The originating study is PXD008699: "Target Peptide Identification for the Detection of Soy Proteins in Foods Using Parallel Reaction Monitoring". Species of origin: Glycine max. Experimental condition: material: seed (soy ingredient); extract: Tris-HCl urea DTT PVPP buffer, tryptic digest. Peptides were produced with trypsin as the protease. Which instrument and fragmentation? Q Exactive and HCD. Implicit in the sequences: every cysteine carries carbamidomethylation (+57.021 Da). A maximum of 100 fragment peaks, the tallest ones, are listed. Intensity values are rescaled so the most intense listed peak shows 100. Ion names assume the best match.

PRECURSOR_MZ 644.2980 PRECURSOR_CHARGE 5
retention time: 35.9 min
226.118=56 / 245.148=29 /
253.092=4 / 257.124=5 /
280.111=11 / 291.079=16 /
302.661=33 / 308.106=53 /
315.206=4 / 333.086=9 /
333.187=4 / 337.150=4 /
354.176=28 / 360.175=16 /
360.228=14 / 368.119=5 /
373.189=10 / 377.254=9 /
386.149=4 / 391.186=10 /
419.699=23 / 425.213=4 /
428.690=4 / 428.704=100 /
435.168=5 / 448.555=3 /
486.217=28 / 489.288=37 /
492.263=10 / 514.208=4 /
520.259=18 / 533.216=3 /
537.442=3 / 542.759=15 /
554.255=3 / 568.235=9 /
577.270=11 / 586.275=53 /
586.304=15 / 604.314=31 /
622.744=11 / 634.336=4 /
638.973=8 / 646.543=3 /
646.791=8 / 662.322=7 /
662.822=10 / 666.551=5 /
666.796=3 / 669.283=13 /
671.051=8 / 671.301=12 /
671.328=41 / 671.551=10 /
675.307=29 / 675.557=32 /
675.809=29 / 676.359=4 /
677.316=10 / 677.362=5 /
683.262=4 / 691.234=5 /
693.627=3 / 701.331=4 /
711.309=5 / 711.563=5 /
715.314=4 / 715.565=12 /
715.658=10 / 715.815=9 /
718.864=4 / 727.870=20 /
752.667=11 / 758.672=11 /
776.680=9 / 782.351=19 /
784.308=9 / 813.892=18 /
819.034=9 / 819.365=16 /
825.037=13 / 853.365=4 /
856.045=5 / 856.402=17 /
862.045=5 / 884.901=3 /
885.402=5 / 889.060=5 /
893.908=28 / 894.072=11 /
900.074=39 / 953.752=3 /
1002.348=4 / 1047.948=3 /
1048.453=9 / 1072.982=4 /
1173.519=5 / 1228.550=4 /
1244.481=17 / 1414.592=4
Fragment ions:
489.288: y4
245.148: y4++
604.314: y5 +D
302.661: y5++
360.175: y6++ +D
856.402: y7 +H
428.704: y7++
486.217: y8++ +D
542.759: y9++ +I
586.275: y10++ +S
391.186: y10+++
671.328: y12++ +GI
727.870: y13++ +I
813.892: y15++ +GD
893.908: y16++ +C
638.973: y17+++ +K
677.316: y18+++ +D
1072.982: y19++ +D
715.658: y19+++
758.672: y20+++ +E
782.351: y21+++ +A
825.037: y22+++ +Q
900.074: y24+++ +PQ
360.228: b3 +LVF
520.259: b4 +C
586.304: y5-H2O
701.331: y6-H2O
419.699: y7-H2O++
577.270: y10-H2O++
662.322: y12-H2O++
718.864: y13-H2O++
884.901: y16-H2O++
885.402: y16-NH3++
1228.550: y22-NH3++
492.263: a4
226.118: internal PQ
253.092: internal DH
257.124: internal QQ
280.111: internal FC-CO
308.106: internal FC
333.086: internal CGD
354.176: internal PQQ
368.119: internal DHD
386.149: internal CPQ
425.213: internal PQQA
514.208: internal CPQQ
533.216: internal FCPQ
554.255: internal PQQAE
669.283: internal PQQAED
662.822: y12-H2O++ isotope
Peptide candidates:
1) LVFCPQQAEDDKCGDIGISIDHDDGTRR: near certain
Mods: only the fixed ones; Calculated mass: 3216.4564 Da; Mass error: -0.9 ppm; Explained intensity: 69%; Measured neutral mass: 3216.454 Da; Order not fixed by the main ion series: L1-F3, P5-Q6, G14-D15, G17-I18, G25-R28